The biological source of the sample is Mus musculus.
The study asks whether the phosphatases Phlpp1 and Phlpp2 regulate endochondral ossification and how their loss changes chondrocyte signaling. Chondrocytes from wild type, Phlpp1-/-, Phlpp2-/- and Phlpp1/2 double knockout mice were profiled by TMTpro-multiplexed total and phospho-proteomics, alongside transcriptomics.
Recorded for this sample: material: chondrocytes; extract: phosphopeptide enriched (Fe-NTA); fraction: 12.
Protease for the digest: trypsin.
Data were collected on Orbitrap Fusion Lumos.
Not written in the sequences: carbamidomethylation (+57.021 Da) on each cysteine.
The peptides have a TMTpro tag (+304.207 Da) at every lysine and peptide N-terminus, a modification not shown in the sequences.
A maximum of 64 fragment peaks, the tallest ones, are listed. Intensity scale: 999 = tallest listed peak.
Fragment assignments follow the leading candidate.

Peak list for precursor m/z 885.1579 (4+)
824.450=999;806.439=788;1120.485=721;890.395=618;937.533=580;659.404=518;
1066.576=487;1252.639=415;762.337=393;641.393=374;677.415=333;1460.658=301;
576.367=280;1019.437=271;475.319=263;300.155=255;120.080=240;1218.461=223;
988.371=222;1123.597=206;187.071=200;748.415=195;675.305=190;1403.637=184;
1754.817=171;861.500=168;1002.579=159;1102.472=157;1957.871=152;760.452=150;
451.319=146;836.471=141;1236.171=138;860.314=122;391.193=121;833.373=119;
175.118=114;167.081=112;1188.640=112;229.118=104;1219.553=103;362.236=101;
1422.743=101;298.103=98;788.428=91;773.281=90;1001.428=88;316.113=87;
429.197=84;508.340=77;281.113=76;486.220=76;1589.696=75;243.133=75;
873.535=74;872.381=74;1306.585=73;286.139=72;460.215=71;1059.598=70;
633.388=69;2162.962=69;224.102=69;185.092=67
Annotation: 167.081 internal PS-H2O | 175.118 y1+ | 185.092 internal PS | 187.071 internal EG | 229.118 internal EV | 243.133 internal IE | 286.139 internal GEV | 298.103 internal EGE-H2O | 300.155 internal IEG | 316.113 internal EGE | 362.236 b1+ | 391.193 y3+ | 429.197 internal IEGE | 460.215 y4-H3PO4+ | 475.319 b2+ | 576.367 b3+ | 659.404 b4-H2O+ | 675.305 y6-H3PO4+ | 677.415 b4+ | 760.452 b5-CH4SO+ | 762.337 y7-H3PO4+ | 773.281 y6+ | 806.439 b5-H2O+ | 824.450 b5+ | 833.373 y8-H3PO4+ | 860.314 y7+ | 873.535 b6-CH4SO+ | 890.395 y9-H3PO4+ | 937.533 b6+ | 988.371 y9+ | 1002.579 b7-CH4SO+ | 1019.437 y10-H3PO4+ | 1059.598 b8-CH4SO+ | 1066.576 b7+ | 1120.485 y11-H3PO4+ | 1123.597 b8+ | 1188.640 b9-CH4SO+ | 1218.461 y11+ | 1219.553 y12-H3PO4+ | 1252.639 b9+ | 1306.585 y13-H3PO4+ | 1403.637 y14-H3PO4+ | 1422.743 b11+ | 1460.658 y15-H3PO4+ | 1589.696 y16-H3PO4+
Putative peptide: GITTM(+15.99)IEGELGEVEAEGPSVTEGASSQS(+79.97)SER
Reliability: good
Not ruled out: -
Molecular formula: C135[13C]7H235N36[15N]2O62PS; Mass error: -0.4 ppm; Explained intensity: 81%; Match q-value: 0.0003; Taxon: Mus musculus; Neutral mass: 3536.602 Da; Stretches of unproven order: L10-G11, E12-V20, T21-E22, G23-A24, S26-S28, S29-E30